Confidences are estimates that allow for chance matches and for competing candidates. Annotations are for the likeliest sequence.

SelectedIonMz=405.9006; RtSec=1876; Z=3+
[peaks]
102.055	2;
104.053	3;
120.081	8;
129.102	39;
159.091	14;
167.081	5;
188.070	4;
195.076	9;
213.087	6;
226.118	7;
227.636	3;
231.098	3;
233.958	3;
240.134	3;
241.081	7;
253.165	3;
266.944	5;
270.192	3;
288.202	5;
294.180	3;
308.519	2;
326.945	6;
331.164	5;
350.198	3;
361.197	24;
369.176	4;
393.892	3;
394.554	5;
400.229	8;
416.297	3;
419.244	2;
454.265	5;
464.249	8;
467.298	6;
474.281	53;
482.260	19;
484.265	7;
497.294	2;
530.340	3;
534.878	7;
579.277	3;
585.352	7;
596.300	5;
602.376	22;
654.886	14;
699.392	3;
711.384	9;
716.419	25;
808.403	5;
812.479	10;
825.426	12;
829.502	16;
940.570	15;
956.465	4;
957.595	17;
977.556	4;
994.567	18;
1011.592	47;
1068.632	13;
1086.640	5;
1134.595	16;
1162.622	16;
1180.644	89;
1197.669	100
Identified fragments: 102.055 is a_1 | 159.091 is imm W | 231.098 is a_2 | 241.081 is b_2-H2O | 270.192 is internal-IR | 350.198 is y_5-NH3(2+) | 361.197 is y_2 | 369.176 is b_3-H2O | 419.244 is b_7-H2O(2+) | 474.281 is y_3 | 482.260 is b_4-H2O | 497.294 is b_8-H2O(2+) | 585.352 is y_4-NH3 | 596.300 is b_5-H2O | 602.376 is y_4 | 699.392 is y_5-NH3 | 716.419 is y_5 | 812.479 is y_6-NH3 | 829.502 is y_6 | 940.570 is y_7-NH3 | 957.595 is y_7 | 994.567 is b_8-NH3 | 1011.592 is b_8 | 1068.632 is y_8-H2O | 1086.640 is y_8
Ranking:
1. EEKINKIRW - 99%
Elemental formula: C55H90N16O15 | Precursor error: +2.3 ppm | Intensity explained: 43% | Bonds covered: 8 of 8 | Observed mass: 1214.680 Da | Order not fixed by the main ion series: none

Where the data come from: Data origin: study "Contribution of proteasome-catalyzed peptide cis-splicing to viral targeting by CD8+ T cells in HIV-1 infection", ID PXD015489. Species of origin: Homo sapiens. Conditions of this sample: strain: C8166; material: T cell line cells; treatment: HIV-1 IIIB infection; extract: HLA class I-bound peptides (W6/32 immunoprecipitation). Enzyme field: none; sample not digested. MS/MS acquired on Orbitrap Fusion Lumos.